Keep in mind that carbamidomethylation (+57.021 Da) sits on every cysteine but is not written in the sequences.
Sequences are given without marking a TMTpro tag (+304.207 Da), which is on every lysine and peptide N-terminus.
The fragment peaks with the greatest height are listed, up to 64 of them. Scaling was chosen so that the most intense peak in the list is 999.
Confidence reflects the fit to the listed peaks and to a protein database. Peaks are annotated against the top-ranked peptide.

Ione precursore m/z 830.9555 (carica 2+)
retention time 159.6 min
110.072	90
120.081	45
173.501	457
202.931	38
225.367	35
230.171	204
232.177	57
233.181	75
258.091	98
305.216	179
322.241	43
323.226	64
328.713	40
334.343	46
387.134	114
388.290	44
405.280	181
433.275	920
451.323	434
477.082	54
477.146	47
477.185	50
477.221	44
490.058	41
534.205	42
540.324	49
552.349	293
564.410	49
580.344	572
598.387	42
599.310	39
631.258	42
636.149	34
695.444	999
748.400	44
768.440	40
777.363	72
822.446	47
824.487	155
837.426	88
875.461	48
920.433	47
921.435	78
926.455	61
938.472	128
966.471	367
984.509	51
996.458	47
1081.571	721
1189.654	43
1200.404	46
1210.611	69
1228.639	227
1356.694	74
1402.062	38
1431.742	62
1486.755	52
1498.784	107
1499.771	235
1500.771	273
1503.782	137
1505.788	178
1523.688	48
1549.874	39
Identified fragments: y1 (451.323), y2 (598.387), y3 (695.444), y4 (824.487), y6 (1081.571), y7 (1228.639), b1 (433.275), b2 (580.344), b4 (837.426), b5 (966.471), a1 (405.280), a2 (552.349), a5 (938.472), precursor-NH3(2+) (822.446), PC internal (258.091), PCE internal (387.134), FPCE internal (534.205), PCEPF internal (631.258), imm(F) (120.081), whole tag (305.216)
Assignment: QFPCEPFK - high, 99%
Formula: C65[13C]14H119N13[15N]4O19S; Theoretical neutral mass: 1659.8940 Da; Mass error: +1.5 ppm; Bond coverage: 6 of 7; Observed mass: 1659.896 Da; Order not fixed by the main ion series: P3-C4

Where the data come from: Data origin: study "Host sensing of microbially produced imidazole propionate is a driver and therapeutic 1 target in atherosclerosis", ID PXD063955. Source organism: Mus musculus. Proteins were cut into peptides with trypsin. The spectra come from Orbitrap Fusion, and fragmentation was by HCD.